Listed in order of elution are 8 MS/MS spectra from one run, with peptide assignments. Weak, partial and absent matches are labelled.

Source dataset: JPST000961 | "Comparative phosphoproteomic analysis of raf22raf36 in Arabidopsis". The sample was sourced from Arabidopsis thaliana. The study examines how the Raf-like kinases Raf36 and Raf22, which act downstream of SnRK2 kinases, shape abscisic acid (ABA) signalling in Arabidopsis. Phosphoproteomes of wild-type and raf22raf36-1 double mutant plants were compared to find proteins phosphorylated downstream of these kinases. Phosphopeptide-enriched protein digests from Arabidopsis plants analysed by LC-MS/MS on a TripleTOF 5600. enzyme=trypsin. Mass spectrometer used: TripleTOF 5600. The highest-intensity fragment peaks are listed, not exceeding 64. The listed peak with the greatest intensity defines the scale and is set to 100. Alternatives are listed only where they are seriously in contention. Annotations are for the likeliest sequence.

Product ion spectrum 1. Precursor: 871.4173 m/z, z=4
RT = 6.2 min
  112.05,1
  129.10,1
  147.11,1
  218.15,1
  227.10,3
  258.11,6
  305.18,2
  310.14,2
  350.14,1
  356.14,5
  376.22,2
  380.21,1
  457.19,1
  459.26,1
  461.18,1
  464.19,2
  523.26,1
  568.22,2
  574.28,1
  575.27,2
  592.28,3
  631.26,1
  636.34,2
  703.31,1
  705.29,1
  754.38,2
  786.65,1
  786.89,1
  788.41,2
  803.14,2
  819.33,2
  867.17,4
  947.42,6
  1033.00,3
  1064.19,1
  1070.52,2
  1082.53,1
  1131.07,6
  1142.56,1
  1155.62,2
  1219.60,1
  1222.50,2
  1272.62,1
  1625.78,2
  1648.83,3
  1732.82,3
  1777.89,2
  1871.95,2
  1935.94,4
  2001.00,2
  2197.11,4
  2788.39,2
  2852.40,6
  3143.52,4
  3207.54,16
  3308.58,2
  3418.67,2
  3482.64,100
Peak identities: 3482.64 = precursor, 3207.54 = y30, 2852.40 = y27, 1131.07 = y22 2+, 258.11 = b3-H2O, 356.14 = PEE internal, 2197.11 = y22-CH4SO, 867.17 = precursor-NH3 4+, 3143.52 = y30-CH4SO, 1935.94 = y19, 592.28 = PDHNK internal, 1648.83 = y16, 1033.00 = y20 2+, 754.38 = y22 3+, 305.18 = y3, 3308.58 = y31, 1871.95 = y19-CH4SO, 376.22 = y4, 464.19 = PDHN internal, 1777.89 = y17, 636.34 = y6, 2788.39 = y27-CH4SO, 568.22 = PEEPD internal, 2001.00 = y20-CH4SO, 703.31 = b20 3+, 457.19 = TPEE internal, 631.26 = b6, 380.21 = HNK internal, 218.15 = y2, 1082.53 = y21 2+, 1219.60 = y12, 147.11 = y1, 459.26 = y5-CH4SO, 129.10 = y1-H2O, 350.14 = PDH internal, 523.26 = y5
First choice: SSTPEEPDHNKPVEGTETATRPATNAELM(+15.99)ASAK (very strong)

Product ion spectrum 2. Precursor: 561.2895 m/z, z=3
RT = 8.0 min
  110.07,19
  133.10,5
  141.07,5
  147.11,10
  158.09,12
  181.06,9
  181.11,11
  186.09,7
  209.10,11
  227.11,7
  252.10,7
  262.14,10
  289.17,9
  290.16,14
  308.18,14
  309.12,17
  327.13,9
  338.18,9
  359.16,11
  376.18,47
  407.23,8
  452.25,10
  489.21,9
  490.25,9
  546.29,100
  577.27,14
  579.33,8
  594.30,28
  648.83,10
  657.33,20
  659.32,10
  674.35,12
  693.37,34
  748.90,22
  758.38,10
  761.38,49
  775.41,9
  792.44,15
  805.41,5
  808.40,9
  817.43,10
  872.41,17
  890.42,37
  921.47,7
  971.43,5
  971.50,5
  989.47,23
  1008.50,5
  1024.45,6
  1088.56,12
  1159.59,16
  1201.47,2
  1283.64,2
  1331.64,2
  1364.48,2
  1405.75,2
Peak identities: 546.29 = y5, 761.38 = y7, 376.18 = y3, 890.42 = y8, 693.37 = b7, 594.30 = b6, 748.90 = y14 2+, 657.33 = y6-NH3, 110.07 = Imm-H, 872.41 = y8-H2O, 1159.59 = y11, 792.44 = b8, 577.27 = b6-NH3, 674.35 = y6, 1088.56 = y10, 158.09 = a2, 181.11 = HA-CO internal, 209.10 = HA internal, 359.16 = y3-NH3, 147.11 = y1, 262.14 = y2, 452.25 = b9-H2O 2+, 648.83 = y12 2+, 338.18 = b7-H2O 2+, 775.41 = b8-NH3, 921.47 = b9, 1008.50 = b10
First choice: NATVHAVVESQGLNDK (very strong)

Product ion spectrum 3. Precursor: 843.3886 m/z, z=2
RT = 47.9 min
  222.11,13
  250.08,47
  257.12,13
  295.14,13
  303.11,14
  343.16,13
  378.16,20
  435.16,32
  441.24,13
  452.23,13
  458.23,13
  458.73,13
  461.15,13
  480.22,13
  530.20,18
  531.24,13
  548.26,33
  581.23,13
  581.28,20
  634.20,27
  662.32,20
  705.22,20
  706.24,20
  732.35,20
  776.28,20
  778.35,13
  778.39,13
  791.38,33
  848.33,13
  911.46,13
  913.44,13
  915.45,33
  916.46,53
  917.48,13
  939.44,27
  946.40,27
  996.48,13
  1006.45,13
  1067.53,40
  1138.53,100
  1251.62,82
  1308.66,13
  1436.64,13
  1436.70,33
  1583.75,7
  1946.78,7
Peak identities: 1138.53 = b11, 1251.62 = b12, 548.26 = y5, 1436.70 = b14, 435.16 = y4, 939.44 = b8, 662.32 = b6-H2O, 343.16 = b3, 452.23 = a4, 480.22 = b4, 1006.45 = y10, 1308.66 = b13
First choice: NEVHTVC(+57.02)VGAAIGQAC(+57.02) (very strong)

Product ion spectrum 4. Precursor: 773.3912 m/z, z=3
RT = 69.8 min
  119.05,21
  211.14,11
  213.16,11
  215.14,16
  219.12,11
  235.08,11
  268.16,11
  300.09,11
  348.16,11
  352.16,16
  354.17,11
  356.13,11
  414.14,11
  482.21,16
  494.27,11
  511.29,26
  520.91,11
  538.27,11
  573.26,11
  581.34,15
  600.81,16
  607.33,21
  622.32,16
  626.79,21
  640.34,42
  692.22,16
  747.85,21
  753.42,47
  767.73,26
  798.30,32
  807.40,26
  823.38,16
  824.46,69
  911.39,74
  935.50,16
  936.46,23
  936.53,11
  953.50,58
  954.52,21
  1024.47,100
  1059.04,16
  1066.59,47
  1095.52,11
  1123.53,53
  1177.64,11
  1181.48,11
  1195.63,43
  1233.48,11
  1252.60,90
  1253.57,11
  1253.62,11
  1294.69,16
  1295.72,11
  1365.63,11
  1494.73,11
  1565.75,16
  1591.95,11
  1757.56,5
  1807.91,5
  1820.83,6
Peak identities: 1024.47 = b10, 1252.60 = b12, 911.39 = b9, 824.46 = y7, 953.50 = y8, 1123.53 = b11, 753.42 = y6, 1066.59 = y9, 1195.63 = y10, 640.34 = y5, 798.30 = b8, 511.29 = y4, 767.73 = precursor-NH3 3+, 936.46 = y8-NH3, 626.79 = b12 2+, 747.85 = b14 2+, 1294.69 = y11, 622.32 = y5-H2O, 935.50 = y8-H2O, 1059.04 = y19 2+, 1565.75 = b15, 494.27 = y4-NH3, 1177.64 = y10-H2O, 1494.73 = b14
First choice: SNDGSEHALLVELEALENHLK (very strong)

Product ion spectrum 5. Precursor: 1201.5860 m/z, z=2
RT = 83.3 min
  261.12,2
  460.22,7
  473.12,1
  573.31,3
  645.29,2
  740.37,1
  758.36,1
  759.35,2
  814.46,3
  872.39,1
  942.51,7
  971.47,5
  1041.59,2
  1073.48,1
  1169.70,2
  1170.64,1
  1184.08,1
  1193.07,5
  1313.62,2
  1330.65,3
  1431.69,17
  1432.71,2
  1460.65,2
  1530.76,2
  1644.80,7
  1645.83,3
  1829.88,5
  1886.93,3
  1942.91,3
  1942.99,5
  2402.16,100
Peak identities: 2402.16 = precursor, 1431.69 = y12, 460.22 = y4, 1644.80 = y14, 942.51 = y8, 971.47 = b9, 1193.07 = precursor-NH3 2+, 1829.88 = b16, 1330.65 = y11, 1886.93 = y16, 573.31 = y5, 814.46 = y7, 1942.91 = b17, 1460.65 = b13, 1041.59 = y9, 1530.76 = y13, 1313.62 = y11-NH3, 758.36 = b7, 872.39 = b8, 1170.64 = y10
First choice: DTLGQ(+0.98)EINVTC(+57.02)EVQQLLGNNR (strong)

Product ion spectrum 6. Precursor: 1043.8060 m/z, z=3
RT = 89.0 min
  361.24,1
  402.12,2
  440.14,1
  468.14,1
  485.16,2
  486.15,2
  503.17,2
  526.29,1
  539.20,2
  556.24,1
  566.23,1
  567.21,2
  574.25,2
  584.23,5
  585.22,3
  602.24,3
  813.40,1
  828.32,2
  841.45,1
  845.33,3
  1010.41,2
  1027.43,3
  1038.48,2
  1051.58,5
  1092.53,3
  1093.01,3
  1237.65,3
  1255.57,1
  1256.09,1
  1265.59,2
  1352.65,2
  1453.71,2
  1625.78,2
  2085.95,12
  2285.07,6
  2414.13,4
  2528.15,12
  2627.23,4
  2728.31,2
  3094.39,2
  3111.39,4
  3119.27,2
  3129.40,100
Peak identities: 3129.40 = precursor, 2528.15 = y23, 2285.07 = y21, 584.23 = b6-H2O, 1051.58 = y9, 2627.23 = y24, 2414.13 = y22, 585.22 = b6-NH3, 1092.53 = y20 2+, 1237.65 = y11, 1027.43 = b10-H2O, 602.24 = b6, 845.33 = b8, 485.16 = b5-H2O, 1453.71 = y13, 1352.65 = y12, 486.15 = b5-NH3, 574.25 = a6, 503.17 = b5, 2728.31 = y25, 402.12 = b4, 1625.78 = y15, 841.45 = y7, 1255.57 = y23-H2O 2+, 526.29 = y9 2+, 813.40 = y15 2+, 1256.09 = y23-NH3 2+, 361.24 = y3
First choice: N(+0.98)GDNTVNETVSEDQTATDGEPLHDVETIK (moderate) / NGDN(+0.98)TVNETVSEDQTATDGEPLHDVETIK (very weak)

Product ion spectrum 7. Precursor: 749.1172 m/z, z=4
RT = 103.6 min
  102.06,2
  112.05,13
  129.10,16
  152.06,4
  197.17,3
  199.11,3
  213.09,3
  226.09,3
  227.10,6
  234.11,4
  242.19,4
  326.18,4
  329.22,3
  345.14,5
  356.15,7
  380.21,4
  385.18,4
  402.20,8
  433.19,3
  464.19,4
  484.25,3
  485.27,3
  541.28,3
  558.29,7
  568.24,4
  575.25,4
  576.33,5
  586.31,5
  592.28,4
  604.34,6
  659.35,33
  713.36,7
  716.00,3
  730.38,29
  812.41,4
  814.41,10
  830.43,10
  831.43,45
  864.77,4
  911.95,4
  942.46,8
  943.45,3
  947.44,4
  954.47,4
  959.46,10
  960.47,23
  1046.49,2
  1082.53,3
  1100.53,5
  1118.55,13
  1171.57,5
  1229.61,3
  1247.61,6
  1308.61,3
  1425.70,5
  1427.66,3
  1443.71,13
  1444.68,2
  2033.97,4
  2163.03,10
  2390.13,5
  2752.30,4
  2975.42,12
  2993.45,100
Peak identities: 2993.45 = precursor, 831.43 = y8, 659.35 = y6, 730.38 = y7, 960.47 = y9, 1118.55 = y11, 1443.71 = y14, 959.46 = b9, 814.41 = y8-NH3, 830.43 = b8, 2163.03 = b20, 402.20 = y4, 942.46 = y9-H2O, 356.15 = PEE internal, 713.36 = y7-NH3, 558.29 = y5, 1247.61 = y12, 604.34 = b6, 227.10 = PE internal, 586.31 = b6-H2O, 1171.57 = b11, 2390.13 = y22, 1100.53 = y11-H2O, 1425.70 = y14-H2O, 864.77 = b24 3+, 812.41 = b8-H2O, 954.47 = b27 3+, 2752.30 = y26, 2033.97 = b19, 242.19 = b2, 464.19 = PDHN internal, 911.95 = y17 2+, 329.22 = b3, 541.28 = y5-NH3, 943.45 = y9-NH3, 1308.61 = b12, 485.27 = b5-H2O, 213.09 = PD internal, 1082.53 = y20 2+, 102.06 = Imm-E
First choice: KLSSSTPEEPDHNKPVEGTETATRPATN (very strong)

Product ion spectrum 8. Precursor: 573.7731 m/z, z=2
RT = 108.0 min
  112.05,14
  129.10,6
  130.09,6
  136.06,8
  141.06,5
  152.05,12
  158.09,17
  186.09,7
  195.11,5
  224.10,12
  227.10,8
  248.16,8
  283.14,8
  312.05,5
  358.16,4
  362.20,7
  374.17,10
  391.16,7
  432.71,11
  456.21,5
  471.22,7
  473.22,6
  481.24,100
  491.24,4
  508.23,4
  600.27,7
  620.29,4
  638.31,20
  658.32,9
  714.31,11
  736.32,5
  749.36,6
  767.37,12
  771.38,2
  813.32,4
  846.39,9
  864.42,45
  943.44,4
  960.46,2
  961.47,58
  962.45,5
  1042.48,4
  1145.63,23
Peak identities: 481.24 = y8 2+, 961.47 = y8, 864.42 = y7, 638.31 = y5, 158.09 = a2, 767.37 = y6, 432.71 = y7 2+, 714.31 = PPEFQ(+0.98)N internal, 374.17 = PEF internal, 846.39 = y7-H2O, 248.16 = y2, 283.14 = b3, 186.09 = b2, 362.20 = y3, 471.22 = PPEF internal, 600.27 = PPEFQ(+0.98) internal, 129.10 = y1-H2O, 130.09 = y1-NH3, 749.36 = y6-H2O, 491.24 = y4, 508.23 = y9-NH3 2+, 943.44 = y8-H2O
First choice: NAPPEFQ(+0.98)NTK (strong) / NAPPEFQN(+0.98)TK (very weak)